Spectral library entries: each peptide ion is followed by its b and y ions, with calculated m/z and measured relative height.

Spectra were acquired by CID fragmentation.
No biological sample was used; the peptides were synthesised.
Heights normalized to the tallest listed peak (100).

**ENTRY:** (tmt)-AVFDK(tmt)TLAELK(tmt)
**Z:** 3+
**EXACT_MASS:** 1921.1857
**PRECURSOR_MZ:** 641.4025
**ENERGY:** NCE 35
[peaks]
add_peak(188.642, 1) [y1^2]
add_peak(301.207, 17) [b1]
add_peak(376.276, 22) [y1]
add_peak(400.276, 15) [b2]
add_peak(401.765, 3) [y5^2]
add_peak(489.360, 34) [y2]
add_peak(510.318, 14) [b5^2]
add_peak(547.344, 14) [b3]
add_peak(560.842, 26) [b6^2]
add_peak(617.384, 62) [b7^2]
add_peak(618.402, 31) [y3]
add_peak(630.918, 100) [y7^2]
add_peak(652.903, 20) [b8^2]
add_peak(662.371, 98) [b4]
add_peak(688.432, 13) [y8^2]
add_peak(689.440, 48) [y4]
add_peak(717.424, 41) [b9^2]
add_peak(761.966, 38) [y9^2]
add_peak(773.966, 15) [b10^2]
add_peak(802.524, 18) [y5]
add_peak(811.500, 38) [y10^2]
add_peak(903.571, 10) [y6]
add_peak(1233.761, 1) [b7]
add_peak(1260.829, 1) [y7]
add_peak(1304.798, 2) [b8]
add_peak(1433.840, 2) [b9]

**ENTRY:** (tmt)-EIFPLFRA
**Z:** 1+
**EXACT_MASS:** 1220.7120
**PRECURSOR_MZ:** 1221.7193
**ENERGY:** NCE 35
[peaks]
add_peak(359.213, 7) [b1]
add_peak(393.224, 1) [y3]
add_peak(472.297, 20) [b2]
add_peak(603.361, 12) [y5]
add_peak(619.365, 40) [b3]
add_peak(716.418, 7) [b4]
add_peak(750.430, 9) [y6]
add_peak(829.502, 21) [b5]
add_peak(863.514, 71) [y7]
add_peak(976.570, 22) [b6]
add_peak(1132.672, 100) [b7]

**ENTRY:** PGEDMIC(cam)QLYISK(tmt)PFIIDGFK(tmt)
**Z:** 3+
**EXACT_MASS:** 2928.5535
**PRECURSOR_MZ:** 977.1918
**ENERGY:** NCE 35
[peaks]
add_peak(284.124, 2) [b3]
add_peak(376.276, 22) [y1]
add_peak(399.151, 12) [b4]
add_peak(523.344, 4) [y2]
add_peak(530.192, 7) [b5]
add_peak(580.366, 44) [y3]
add_peak(583.345, 3) [y8^2]
add_peak(643.276, 11) [b6]
add_peak(695.393, 17) [y4]
add_peak(761.974, 27) [y9^2]
add_peak(803.306, 23) [b7]
add_peak(805.490, 84) [y10^2]
add_peak(808.477, 25) [y5]
add_peak(862.032, 53) [y11^2]
add_peak(882.947, 27) [b13^2]
add_peak(921.561, 20) [y6]
add_peak(931.365, 21) [b8]
add_peak(943.563, 95) [y12^2]
add_peak(1000.105, 35) [y13^2]
add_peak(1005.007, 4) [b15^2]
add_peak(1044.449, 15) [b9]
add_peak(1061.549, 15) [b16^2]
add_peak(1064.135, 16) [y14^2]
add_peak(1068.629, 8) [y7]
add_peak(1118.091, 9) [b17^2]
add_peak(1144.150, 38) [y15^2]
add_peak(1165.682, 100) [y8]
add_peak(1175.605, 23) [b18^2]
add_peak(1200.692, 33) [y16^2]
add_peak(1204.116, 6) [b19^2]
add_peak(1207.512, 12) [b10]
add_peak(1266.212, 25) [y17^2]
add_peak(1277.650, 12) [b20^2]
add_peak(1320.596, 16) [b11]
add_peak(1323.726, 6) [y18^2]
add_peak(1388.247, 14) [y19^2]
add_peak(1407.628, 7) [b12]
add_peak(1416.758, 3) [y20^2]
add_peak(1609.972, 2) [y10]
add_peak(1723.056, 3) [y11]
add_peak(1764.886, 2) [b13]